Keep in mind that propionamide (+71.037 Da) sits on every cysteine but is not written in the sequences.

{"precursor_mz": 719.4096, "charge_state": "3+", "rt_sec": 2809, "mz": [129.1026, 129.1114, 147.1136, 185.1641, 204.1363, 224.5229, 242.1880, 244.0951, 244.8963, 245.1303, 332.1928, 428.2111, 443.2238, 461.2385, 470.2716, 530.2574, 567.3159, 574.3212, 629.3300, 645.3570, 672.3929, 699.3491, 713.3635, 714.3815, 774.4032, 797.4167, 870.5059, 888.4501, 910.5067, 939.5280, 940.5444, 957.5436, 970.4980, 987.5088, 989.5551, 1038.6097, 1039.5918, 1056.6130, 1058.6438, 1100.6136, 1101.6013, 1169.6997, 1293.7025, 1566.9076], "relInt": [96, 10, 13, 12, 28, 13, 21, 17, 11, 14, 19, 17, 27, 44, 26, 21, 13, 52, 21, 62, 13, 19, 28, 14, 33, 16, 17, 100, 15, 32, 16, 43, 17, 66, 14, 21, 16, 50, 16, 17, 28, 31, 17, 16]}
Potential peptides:
1) LKPFVADVSVIVNEAIEQGK, probability 99%
Explained intensity: 74%
Bond coverage: 13 of 19
Residues the ladder does not order: L1-K2, P3-V8
Interpreted peaks: 888.4501 (y8) | 129.1026 (y1-H2O) | 987.5088 (y9) | 645.3570 (y6) | 574.3212 (y5) | 1056.6130 (b10) | 461.2385 (y4) | 957.5436 (b9) | 774.4032 (y7) | 939.5280 (b9-H2O) | 1169.6997 (b11) | 204.1363 (y2) | 443.2238 (y4-H2O) | 470.2716 (b9-H2O(2+)) | 242.1880 (b2) | 629.3300 (PFVADV internal) | 1038.6097 (b10-H2O) | 332.1928 (y3) | 970.4980 (y9-NH3) | 244.0951 (NE internal) | 1100.6136 (y10) | 870.5059 (b8) | 1039.5918 (b10-NH3) | 245.1303 (PF internal) | 147.1136 (y1)

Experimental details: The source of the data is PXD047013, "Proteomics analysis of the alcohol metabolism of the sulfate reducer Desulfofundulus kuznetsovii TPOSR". Taxonomy: Desulfofundulus sp. TPOSR. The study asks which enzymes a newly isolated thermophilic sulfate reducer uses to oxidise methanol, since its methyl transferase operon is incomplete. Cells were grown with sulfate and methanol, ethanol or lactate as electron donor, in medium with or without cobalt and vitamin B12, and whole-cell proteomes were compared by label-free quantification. Digestion was done with trypsin. Instrument = Orbitrap Exploris 480; fragmentation = HCD.